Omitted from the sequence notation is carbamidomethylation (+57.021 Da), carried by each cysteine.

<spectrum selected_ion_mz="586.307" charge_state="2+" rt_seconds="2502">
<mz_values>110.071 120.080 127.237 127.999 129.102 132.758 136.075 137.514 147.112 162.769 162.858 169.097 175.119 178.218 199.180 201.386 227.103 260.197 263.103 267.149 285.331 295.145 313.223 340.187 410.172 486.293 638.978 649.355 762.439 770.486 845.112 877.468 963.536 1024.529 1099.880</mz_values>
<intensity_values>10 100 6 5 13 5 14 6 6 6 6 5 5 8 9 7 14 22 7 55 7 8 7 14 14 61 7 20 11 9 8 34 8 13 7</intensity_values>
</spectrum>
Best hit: FFDLYPELK
Estimated probability: 0.99
Lower-ranked matches: none found
Elemental formula: C59H82N10O15 | Explained intensity: 76% | Protein match: Beta-lactamase (Fjoh_1219, A5FKL8) | Neutral mass: 1170.599 Da
Fragment assignments: 120.080 imm. F | 486.293 y4 | 267.149 a2 | 877.468 y7 | 260.197 y2 | 649.355 y5 | 340.187 internal PEL | 227.103 internal PE | 410.172 b3 | 136.075 imm. Y | 129.102 y1-H2O | 1024.529 y8 | 762.439 y6 | 295.145 b2 | 263.103 internal FD | 147.112 y1

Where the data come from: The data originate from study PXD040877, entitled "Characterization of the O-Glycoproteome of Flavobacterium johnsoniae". The sample originates from Flavobacterium johnsoniae UW101. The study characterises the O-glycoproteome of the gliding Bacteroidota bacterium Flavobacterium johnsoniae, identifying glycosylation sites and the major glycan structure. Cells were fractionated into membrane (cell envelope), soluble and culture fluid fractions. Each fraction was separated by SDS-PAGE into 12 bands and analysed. Sample details: strain: UW101; extract: SDS-PAGE gel bands, trypsin digest. Enzymatic digestion was performed using trypsin. MS instrument: Orbitrap Fusion Lumos.